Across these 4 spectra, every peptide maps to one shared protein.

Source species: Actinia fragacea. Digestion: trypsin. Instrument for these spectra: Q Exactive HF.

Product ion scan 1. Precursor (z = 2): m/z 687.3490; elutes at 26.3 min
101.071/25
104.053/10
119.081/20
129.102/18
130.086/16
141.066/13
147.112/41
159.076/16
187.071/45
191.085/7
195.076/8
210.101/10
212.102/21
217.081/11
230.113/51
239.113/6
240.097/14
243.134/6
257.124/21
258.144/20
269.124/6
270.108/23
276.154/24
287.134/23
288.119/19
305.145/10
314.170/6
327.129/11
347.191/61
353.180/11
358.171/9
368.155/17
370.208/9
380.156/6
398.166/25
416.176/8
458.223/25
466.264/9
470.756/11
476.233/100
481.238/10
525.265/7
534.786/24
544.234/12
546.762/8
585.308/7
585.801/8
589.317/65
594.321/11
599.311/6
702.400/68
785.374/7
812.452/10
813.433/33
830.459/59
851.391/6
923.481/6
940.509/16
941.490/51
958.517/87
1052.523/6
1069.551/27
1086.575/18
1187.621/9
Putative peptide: ADTQQQLIEAEK - 99%
Annotated peaks:
* 476.233 = y4
* 958.517 = y8
* 702.400 = y6
* 589.317 = y5
* 347.191 = y3
* 830.459 = y7
* 941.490 = y8-NH3
* 230.113 = TQ internal
* 187.071 = b2
* 147.112 = y1
* 813.433 = y7-NH3
* 1069.551 = y9-NH3
* 101.071 = imm(Q)
* 398.166 = b4-H2O
* 458.223 = y4-H2O
* 534.786 = y9-H2O^2+
* 276.154 = y2
* 270.108 = b3-H2O
* 212.102 = TQ-H2O internal
* 257.124 = QQ internal
* 258.144 = y2-H2O
* 288.119 = b3
* 129.102 = y1-H2O
* 1086.575 = y9
* 130.086 = y1-NH3
* 159.076 = a2
* 940.509 = y8-H2O
* 544.234 = b5
* 470.756 = y8-H2O^2+
* 217.081 = DT internal
* 812.452 = y7-H2O
* 358.171 = TQQ internal
* 370.208 = QQL internal
* 1187.621 = y10
* 416.176 = b4
* 585.801 = y10-NH3^2+
* 785.374 = b7
* 585.308 = y10-H2O^2+
* 243.134 = IE internal
* 314.170 = IEA internal

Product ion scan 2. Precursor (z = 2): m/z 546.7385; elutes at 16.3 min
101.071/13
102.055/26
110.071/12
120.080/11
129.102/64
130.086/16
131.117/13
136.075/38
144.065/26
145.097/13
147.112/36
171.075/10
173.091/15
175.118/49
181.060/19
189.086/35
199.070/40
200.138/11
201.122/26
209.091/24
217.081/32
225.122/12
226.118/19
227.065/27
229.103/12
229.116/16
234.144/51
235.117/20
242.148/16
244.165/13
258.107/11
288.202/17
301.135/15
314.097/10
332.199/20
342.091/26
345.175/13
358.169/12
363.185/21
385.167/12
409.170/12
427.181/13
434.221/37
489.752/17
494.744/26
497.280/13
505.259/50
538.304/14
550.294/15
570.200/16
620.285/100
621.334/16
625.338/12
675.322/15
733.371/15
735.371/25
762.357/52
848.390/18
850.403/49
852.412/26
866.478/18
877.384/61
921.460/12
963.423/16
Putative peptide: EDDLDAAESK - 99%
Annotated peaks:
* 620.285 = y6
* 129.102 = y1-H2O
* 234.144 = y2
* 505.259 = y5
* 434.221 = y4
* 147.112 = y1
* 217.081 = a2
* 227.065 = b2-H2O
* 102.055 = a1
* 342.091 = b3-H2O
* 363.185 = y3
* 848.390 = y8
* 963.423 = y9
* 130.086 = y1-NH3
* 570.200 = b5-H2O
* 733.371 = y7
* 345.175 = y3-H2O
* 258.107 = DAA internal

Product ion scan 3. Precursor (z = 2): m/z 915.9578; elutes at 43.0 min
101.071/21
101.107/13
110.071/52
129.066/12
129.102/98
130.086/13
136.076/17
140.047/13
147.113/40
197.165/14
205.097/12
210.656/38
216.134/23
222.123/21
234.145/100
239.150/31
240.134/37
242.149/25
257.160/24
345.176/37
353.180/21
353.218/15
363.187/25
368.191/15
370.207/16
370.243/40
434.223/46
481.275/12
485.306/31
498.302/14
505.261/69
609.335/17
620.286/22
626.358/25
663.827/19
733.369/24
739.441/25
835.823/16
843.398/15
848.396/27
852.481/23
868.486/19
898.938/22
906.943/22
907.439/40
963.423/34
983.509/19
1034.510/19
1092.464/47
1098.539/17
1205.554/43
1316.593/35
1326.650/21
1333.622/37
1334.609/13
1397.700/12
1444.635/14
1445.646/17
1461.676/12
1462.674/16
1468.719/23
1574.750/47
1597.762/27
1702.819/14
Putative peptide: KQLQQLEDDLDAAESK - 99%
Annotated peaks:
* 234.145 = y2
* 129.102 = y1-H2O
* 505.261 = y5
* 1092.464 = y10
* 1574.750 = y14
* 434.223 = y4
* 1205.554 = y11
* 147.113 = y1
* 370.243 = b3
* 907.439 = precursor-NH3^2+
* 240.134 = b2-NH3
* 345.176 = y3-H2O
* 1316.593 = y12-NH3
* 963.423 = y9
* 239.150 = b2-H2O
* 848.396 = y8
* 1597.762 = b14
* 626.358 = b5
* 242.149 = QL internal
* 363.187 = y3
* 739.441 = b6
* 257.160 = b2
* 733.369 = y7
* 1468.719 = b13
* 216.134 = y2-H2O
* 620.286 = y6
* 906.943 = precursor-H2O^2+
* 1326.650 = b11
* 101.071 = imm(Q)
* 868.486 = b7
* 663.827 = b11^2+
* 983.509 = b8
* 1098.539 = b9
* 609.335 = b5-NH3
* 1445.646 = y13-NH3 isotope
* 1462.674 = y13 isotope
* 370.207 = QLQ internal
* 843.398 = y15-NH3^2+
* 353.218 = b3-NH3
* 1702.819 = y15
* 498.302 = b4
* 1444.635 = y13-NH3
* 130.086 = y1-NH3
* 101.107 = a1
* 1461.676 = y13
* 1397.700 = b12
* 481.275 = b4-NH3

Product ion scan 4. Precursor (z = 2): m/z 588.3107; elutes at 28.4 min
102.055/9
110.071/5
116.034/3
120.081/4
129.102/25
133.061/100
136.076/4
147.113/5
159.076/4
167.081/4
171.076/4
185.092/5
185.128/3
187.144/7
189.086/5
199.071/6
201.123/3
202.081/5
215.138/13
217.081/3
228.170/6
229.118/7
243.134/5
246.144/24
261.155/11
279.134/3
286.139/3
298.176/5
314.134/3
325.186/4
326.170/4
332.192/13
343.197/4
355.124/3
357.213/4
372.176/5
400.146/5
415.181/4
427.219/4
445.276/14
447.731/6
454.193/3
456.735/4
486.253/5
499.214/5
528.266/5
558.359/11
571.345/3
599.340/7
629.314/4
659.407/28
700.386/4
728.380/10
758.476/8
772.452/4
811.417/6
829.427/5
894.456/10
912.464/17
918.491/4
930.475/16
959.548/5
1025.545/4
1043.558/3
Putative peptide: VKEELETTLN - 99%
Annotated peaks:
* 133.061 = y1
* 246.144 = y2
* 912.464 = b8-H2O
* 930.475 = b8
* 215.138 = TL internal
* 728.380 = b6
* 102.055 = imm(E)
* 229.118 = y2-NH3
* 187.144 = TL-CO internal
* 599.340 = b5
* 228.170 = b2
* 811.417 = b7-H2O
* 243.134 = EL internal
* 829.427 = b7
* 372.176 = EEL internal
* 486.253 = b4
* 456.735 = b8-H2O^2+
* 357.213 = b3
* 700.386 = a6
* 1025.545 = b9-H2O
* 1043.558 = b9
* 116.034 = y1-NH3
* 571.345 = a5

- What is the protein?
  Tropomyosin-like (LOC116303629, A0A6P8IPS3, Actinia tenebrosa).

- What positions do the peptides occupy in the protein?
  KQLQQLEDDLDAAESK (48-63), EDDLDAAESK (54-63), ADTQQQLIEAEK (65-76), VKEELETTLN (228-237).

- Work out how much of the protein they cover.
  Coverage = 38/242 residues = 16%.